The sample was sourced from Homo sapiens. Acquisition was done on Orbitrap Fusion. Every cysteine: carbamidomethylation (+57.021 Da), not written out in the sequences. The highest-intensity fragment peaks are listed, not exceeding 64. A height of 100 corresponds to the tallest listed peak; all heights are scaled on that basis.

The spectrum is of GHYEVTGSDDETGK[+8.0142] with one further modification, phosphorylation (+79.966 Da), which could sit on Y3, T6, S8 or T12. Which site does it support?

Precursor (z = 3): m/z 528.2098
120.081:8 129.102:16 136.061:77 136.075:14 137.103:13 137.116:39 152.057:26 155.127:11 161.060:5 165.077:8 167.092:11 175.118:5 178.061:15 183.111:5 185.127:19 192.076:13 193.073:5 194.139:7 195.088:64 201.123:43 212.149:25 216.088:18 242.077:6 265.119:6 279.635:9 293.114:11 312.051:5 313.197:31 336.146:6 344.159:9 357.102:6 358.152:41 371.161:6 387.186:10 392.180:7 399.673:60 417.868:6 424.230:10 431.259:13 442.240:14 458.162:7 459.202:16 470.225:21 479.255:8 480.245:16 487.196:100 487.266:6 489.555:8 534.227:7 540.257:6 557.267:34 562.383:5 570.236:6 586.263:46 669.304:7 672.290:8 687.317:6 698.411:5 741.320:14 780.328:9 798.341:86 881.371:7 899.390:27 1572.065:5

The ions b6 2+ at 344.159 and b6 at 687.317 fit S8 and not T6. The assignment to S8 agrees with y3 at 313.197, y4 at 442.240 and y5 at 557.267, while the assignment to T12 does not. A fit to b3 at 358.152, b4 at 487.196 and b5 at 586.263 is obtained with S8 and not with Y3. Answer: S8 (GHYEVTGS[+79.9663]DDETGK[+8.0142]).

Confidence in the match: near certain
Marked peaks: 487.196: b4 | 798.341: y8-H3PO4 | 195.088: b2 | 399.673: y8-H3PO4 2+ | 586.263: b5 | 201.123: int. VT | 358.152: b3 | 137.116: y1-H2O | 557.267: y5 | 313.197: y3 | 899.390: y9-H3PO4 | 212.149: y2 | 459.202: a4 | 136.075: imm. Y | 741.320: y7-H3PO4 | 442.240: y4 | 167.092: a2 | 293.114: int. YE | 155.127: y1 | 387.186: int. EVTG | 424.230: y4-H2O | 344.159: b6 2+ | 672.290: y6 | 669.304: b6-H2O | 392.180: int. YEV | 194.139: y2-H2O | 265.119: int. YE-CO | 687.317: b6 | 371.161: y7-H3PO4 2+ | 183.111: int. VT-H2O